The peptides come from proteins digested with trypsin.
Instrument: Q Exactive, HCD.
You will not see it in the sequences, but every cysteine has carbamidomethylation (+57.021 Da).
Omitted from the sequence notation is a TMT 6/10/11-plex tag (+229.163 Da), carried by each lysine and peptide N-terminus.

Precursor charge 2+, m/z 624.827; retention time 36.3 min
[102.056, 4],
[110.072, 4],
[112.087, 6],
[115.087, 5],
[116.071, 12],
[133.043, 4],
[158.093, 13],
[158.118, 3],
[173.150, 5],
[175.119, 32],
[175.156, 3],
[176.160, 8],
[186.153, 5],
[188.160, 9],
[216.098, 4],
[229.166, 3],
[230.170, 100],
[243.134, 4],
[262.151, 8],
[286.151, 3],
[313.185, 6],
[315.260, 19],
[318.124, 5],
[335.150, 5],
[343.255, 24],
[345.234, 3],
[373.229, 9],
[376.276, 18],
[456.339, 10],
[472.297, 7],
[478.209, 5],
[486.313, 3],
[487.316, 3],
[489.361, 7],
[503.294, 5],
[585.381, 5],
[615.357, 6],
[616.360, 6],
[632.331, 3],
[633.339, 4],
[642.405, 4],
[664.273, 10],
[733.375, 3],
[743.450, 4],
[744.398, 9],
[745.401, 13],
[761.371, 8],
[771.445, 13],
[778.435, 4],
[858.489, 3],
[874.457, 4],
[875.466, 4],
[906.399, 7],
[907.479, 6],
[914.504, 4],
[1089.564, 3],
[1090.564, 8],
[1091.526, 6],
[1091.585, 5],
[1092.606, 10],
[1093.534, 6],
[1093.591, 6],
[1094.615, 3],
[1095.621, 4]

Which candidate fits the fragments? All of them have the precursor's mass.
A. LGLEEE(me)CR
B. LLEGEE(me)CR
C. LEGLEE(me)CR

B fits best. How many b and y ions does each candidate match? 8 for A, 11 for B and 9 for C.

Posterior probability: 0.90
Annotated peaks: imm. E at 102.056 | imm. R-NH3 at 112.087 | imm. C(cam) at 133.043 | y1-NH3 at 158.093 | y1 at 175.119 | intact tag at 230.170 | a1 at 315.260 | y2-NH3 at 318.124 | y2 at 335.150 | b1 at 343.255 | b2 at 456.339 | y3 at 478.209 | b3 at 585.381 | b4 at 642.405 | y5 at 664.273 | a5 at 743.450 | b5 at 771.445 | y7 at 906.399 | b6 at 914.504